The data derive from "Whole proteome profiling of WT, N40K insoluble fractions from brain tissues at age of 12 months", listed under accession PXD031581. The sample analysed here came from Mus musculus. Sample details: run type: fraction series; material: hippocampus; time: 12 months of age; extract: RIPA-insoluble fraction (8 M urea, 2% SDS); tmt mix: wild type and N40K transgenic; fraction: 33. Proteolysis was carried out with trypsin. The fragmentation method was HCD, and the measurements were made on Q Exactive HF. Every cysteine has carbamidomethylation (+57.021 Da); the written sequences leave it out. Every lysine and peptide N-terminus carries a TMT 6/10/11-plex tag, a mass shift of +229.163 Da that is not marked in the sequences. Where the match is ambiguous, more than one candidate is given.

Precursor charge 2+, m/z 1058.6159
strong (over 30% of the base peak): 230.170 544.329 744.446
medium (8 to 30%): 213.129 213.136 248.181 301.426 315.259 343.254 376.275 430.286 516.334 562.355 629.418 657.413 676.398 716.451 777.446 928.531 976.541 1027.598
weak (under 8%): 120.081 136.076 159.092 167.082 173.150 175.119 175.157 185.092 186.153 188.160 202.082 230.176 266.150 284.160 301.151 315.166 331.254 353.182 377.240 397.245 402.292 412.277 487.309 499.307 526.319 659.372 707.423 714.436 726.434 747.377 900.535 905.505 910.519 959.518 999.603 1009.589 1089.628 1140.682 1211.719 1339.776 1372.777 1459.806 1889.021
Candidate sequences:
#1 LSNLSPSVIAQTNWK (prob. 99%)
PTMs: only the fixed ones
Calculated mass: 2115.2094 Da
Precursor mass error: +3.7 ppm
Share of listed intensity explained: 83%
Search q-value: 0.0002
Protein's organism: Mus musculus
Neutral mass: 2115.217 Da
Marked peaks: 376.275 y1 | 562.355 y2 | 676.398 y3 | 777.446 y4 | 905.505 y5 | 976.541 y6 | 1089.628 y7 | 1372.777 y10 | 1459.806 y11 | 343.254 b1 | 430.286 b2 | 544.329 b3 | 657.413 b4 | 744.446 b5 | 928.531 b7 | 1027.598 b8 | 1140.682 b9 | 1211.719 b10 | 1339.776 b11 | 659.372 y3-NH3 | 959.518 y6-NH3 | 412.277 b2-H2O | 526.319 b3-H2O | 726.434 b5-H2O | 910.519 b7-H2O | 1009.589 b8-H2O | 315.259 a1 | 402.292 a2 | 516.334 a3 | 629.418 a4 | 716.451 a5 | 900.535 a7 | 999.603 a8 | 167.082 int. SP-H2O | 185.092 int. SP | 202.082 int. SN | 266.150 int. PSV-H2O | 284.160 int. PSV | 301.151 int. AQT | 315.166 int. SNL | 397.245 int. PSVI | 159.092 immonium W | 230.170 whole tag